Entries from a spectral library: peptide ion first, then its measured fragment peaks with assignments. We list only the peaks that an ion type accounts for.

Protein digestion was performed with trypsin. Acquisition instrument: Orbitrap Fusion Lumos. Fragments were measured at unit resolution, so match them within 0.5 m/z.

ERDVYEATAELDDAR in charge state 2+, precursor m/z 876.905
> m/z 246.2; intensity 37; ann y2
> m/z 361.2; intensity 13; ann y3
> m/z 401.3; intensity 5; ann b3
> m/z 589.4; intensity 8; ann y5
> m/z 718.4; intensity 4; ann y6
> m/z 789.5; intensity 5; ann y7
> m/z 792.4; intensity 9; ann b6
> m/z 803.7; intensity 4; ann y14-H2O(2+)
> m/z 812.7; intensity 31; ann y14(2+)
> m/z 846.4; intensity 5; ann b7-NH3
> m/z 868.0; intensity 69; ann p-H2O(2+)
> m/z 890.5; intensity 8; ann y8
> m/z 961.5; intensity 16; ann y9
> m/z 964.5; intensity 8; ann b8
> m/z 1035.6; intensity 7; ann b9
> m/z 1090.6; intensity 10; ann y10
> m/z 1136.6; intensity 4; ann a10
> m/z 1164.6; intensity 16; ann b10
> m/z 1253.7; intensity 15; ann y11
> m/z 1277.6; intensity 6; ann b11
> m/z 1352.7; intensity 13; ann y12
> m/z 1374.7; intensity 4; ann b12-H2O
> m/z 1392.7; intensity 31; ann b12
> m/z 1449.7; intensity 5; ann y13-H2O
> m/z 1467.8; intensity 14; ann y13
> m/z 1489.7; intensity 15; ann b13-H2O
> m/z 1507.7; intensity 100; ann b13
> m/z 1578.8; intensity 6; ann b14
Estimated probability: 99%

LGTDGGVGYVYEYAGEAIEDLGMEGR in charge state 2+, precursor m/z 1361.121
> m/z 232.2; intensity 4; ann y2
> m/z 483.2; intensity 5; ann b6-H2O
> m/z 501.3; intensity 4; ann b6
> m/z 549.3; intensity 13; ann y5
> m/z 572.3; intensity 7; ann a7
> m/z 582.4; intensity 12; ann b7-H2O
> m/z 600.3; intensity 5; ann b7
> m/z 639.3; intensity 8; ann b8-H2O
> m/z 662.4; intensity 38; ann y6
> m/z 777.4; intensity 17; ann y7
> m/z 792.5; intensity 6; ann a9
> m/z 802.4; intensity 14; ann b9-H2O
> m/z 901.5; intensity 11; ann b10-H2O
> m/z 906.4; intensity 22; ann y8
> m/z 919.6; intensity 7; ann b10
> m/z 1019.6; intensity 17; ann y9
> m/z 1064.5; intensity 7; ann b11-H2O
> m/z 1090.5; intensity 28; ann y10
> m/z 1193.7; intensity 4; ann b12-H2O
> m/z 1211.6; intensity 4; ann b12
> m/z 1219.7; intensity 10; ann y11
> m/z 1276.6; intensity 60; ann y12
> m/z 1347.7; intensity 55; ann y13
> m/z 1510.7; intensity 55; ann y14
> m/z 1621.8; intensity 8; ann y15-H2O
> m/z 1639.8; intensity 49; ann y15
> m/z 1802.8; intensity 100; ann y16
> m/z 1901.9; intensity 52; ann y17
Estimated probability: 99%

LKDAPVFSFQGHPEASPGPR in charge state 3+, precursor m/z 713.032
> m/z 357.3; intensity 6; ann b3
> m/z 428.3; intensity 8; ann b4
> m/z 584.4; intensity 8; ann y6
> m/z 675.6; intensity 19; ann y19(3+) or y13-NH3(2+)
> m/z 684.0; intensity 12; ann y13(2+)
> m/z 704.2; intensity 9; ann b13-H2O(2+) or b13-NH3(2+)
> m/z 757.7; intensity 26; ann y14(2+)
> m/z 807.1; intensity 11; ann y15(2+)
> m/z 810.5; intensity 58; ann y8
> m/z 855.7; intensity 100; ann y16(2+)
> m/z 891.2; intensity 32; ann y17(2+)
> m/z 939.7; intensity 7; ann y18-H2O(2+)
> m/z 948.7; intensity 66; ann y18(2+)
> m/z 1004.5; intensity 25; ann y10
> m/z 1132.6; intensity 14; ann y11
> m/z 1279.6; intensity 9; ann y12
> m/z 1366.7; intensity 16; ann y13
> m/z 1513.8; intensity 11; ann y14
Estimated probability: 99%

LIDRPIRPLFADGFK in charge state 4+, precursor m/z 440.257
> m/z 199.3; intensity 4; ann a2
> m/z 351.3; intensity 8; ann y3
> m/z 466.3; intensity 2; ann y4
> m/z 473.3; intensity 14; ann y12(3+)
> m/z 511.7; intensity 48; ann y13(3+)
> m/z 537.3; intensity 2; ann y5
> m/z 549.4; intensity 100; ann y14(3+)
> m/z 611.7; intensity 6; ann b10(2+)
> m/z 631.1; intensity 7; ann y11(2+)
> m/z 684.4; intensity 2; ann y6
> m/z 732.9; intensity 3; ann b13(2+)
> m/z 894.5; intensity 3; ann y8
Estimated probability: 99%

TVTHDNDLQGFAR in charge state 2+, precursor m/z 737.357
> m/z 173.1; intensity 11; ann a2
> m/z 201.1; intensity 7; ann b2
> m/z 439.3; intensity 7; ann b4
> m/z 450.3; intensity 12; ann y4
> m/z 554.3; intensity 7; ann b5
> m/z 578.4; intensity 18; ann y5
> m/z 587.0; intensity 73; ann y10(2+)
> m/z 637.6; intensity 81; ann y11(2+)
> m/z 691.5; intensity 28; ann y6
> m/z 728.2; intensity 14; ann p-H2O(2+)
> m/z 783.3; intensity 9; ann b7
> m/z 789.4; intensity 21; ann y7-NH3
> m/z 806.5; intensity 16; ann y7
> m/z 902.5; intensity 13; ann y8-H2O
> m/z 920.5; intensity 42; ann y8
> m/z 1017.5; intensity 9; ann y9-H2O
> m/z 1035.5; intensity 100; ann y9
> m/z 1172.6; intensity 40; ann y10
> m/z 1273.6; intensity 43; ann y11
Estimated probability: 99%